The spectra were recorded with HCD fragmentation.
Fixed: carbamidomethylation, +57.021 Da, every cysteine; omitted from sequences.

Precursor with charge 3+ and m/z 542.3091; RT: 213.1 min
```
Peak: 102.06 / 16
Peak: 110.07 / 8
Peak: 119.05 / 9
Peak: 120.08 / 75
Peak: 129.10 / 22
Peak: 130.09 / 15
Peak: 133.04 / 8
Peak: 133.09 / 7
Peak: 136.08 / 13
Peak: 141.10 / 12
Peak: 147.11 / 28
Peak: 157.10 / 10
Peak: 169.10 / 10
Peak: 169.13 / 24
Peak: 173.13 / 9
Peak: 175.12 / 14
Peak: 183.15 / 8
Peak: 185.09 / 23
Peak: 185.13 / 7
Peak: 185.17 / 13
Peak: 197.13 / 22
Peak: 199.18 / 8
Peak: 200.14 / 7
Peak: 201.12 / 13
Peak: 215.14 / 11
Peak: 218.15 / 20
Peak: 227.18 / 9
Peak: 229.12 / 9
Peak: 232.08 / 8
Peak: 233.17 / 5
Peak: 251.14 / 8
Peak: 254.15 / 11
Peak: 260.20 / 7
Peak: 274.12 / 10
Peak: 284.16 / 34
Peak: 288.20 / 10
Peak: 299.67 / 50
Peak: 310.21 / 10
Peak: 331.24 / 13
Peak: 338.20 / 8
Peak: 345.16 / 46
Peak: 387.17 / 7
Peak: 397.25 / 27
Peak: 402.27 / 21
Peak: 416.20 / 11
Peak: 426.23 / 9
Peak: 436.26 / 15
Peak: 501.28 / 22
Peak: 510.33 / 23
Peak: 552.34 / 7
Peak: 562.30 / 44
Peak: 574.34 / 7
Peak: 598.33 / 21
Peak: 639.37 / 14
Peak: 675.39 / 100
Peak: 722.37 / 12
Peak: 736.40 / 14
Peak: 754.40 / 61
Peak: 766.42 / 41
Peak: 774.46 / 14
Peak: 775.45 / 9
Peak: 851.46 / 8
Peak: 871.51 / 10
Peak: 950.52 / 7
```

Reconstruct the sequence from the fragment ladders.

The precursor has m/z 542.3091 and charge 3+, which gives a neutral mass of 1623.905 Da.

Series: y; read from: C-terminus; start: water plus a proton (19.018):
y1 147.11: +128.09 = K
y2 218.15: +71.04 = A
y3 331.24: +113.09 = L/I
y4 402.27: +71.03 = A
y5 562.30: +160.03 = C(+57.02)
y6 675.39: +113.09 = L/I
y7 774.46: +99.07 = V
y8 871.51: +97.05 = P
From the end of the y ladder to the whole peptide (MH+): 753.40 = residues not identified by this step

b series, read from the N-terminus, starting from a proton (1.007):
b2 185.09: +184.08 = a gap, perhaps P + S
b3 284.16: +99.07 = V
b4 397.25: +113.09 = L/I
b5 510.33: +113.08 = L/I
b6 639.37: +129.04 = E
b7 754.40: +115.03 = D
b8 851.46: +97.06 = P
b9 950.52: +99.06 = V

From these steps alone: <184.08>VLLEDPVLCALAK. I and L are not distinguished.

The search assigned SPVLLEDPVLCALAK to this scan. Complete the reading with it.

184.08: SP, 184.085 by calculation
Its calculated mass is 1623.891 Da, and the precursor gives 1623.905.

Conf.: firm
Matched peaks:
m/z 102.06: imm E
m/z 129.10: y1-H2O
m/z 130.09: y1-NH3
m/z 133.04: imm C(cam)
m/z 147.11: y1
m/z 157.10: a2
m/z 169.13: int. PV-CO
m/z 185.09: b2
m/z 185.13: int. AL
m/z 197.13: int. PV
m/z 199.18: int. LL-CO
m/z 200.14: y2-H2O
m/z 201.12: y2-NH3
m/z 218.15: y2
m/z 227.18: int. LL
m/z 232.08: int. CA
m/z 274.12: int. LC
m/z 284.16: b3
m/z 310.21: int. PVL
m/z 331.24: y3
m/z 338.20: y6 2+
m/z 345.16: int. LCA
m/z 397.25: b4
m/z 402.27: y4
m/z 416.20: int. CALA
m/z 436.26: y8 2+
m/z 510.33: b5
m/z 552.34: int. PVLLE
m/z 562.30: y5
m/z 639.37: b6
m/z 675.39: y6
m/z 736.40: b7-H2O
m/z 754.40: b7
m/z 774.46: y7
m/z 851.46: b8
m/z 871.51: y8
m/z 950.52: b9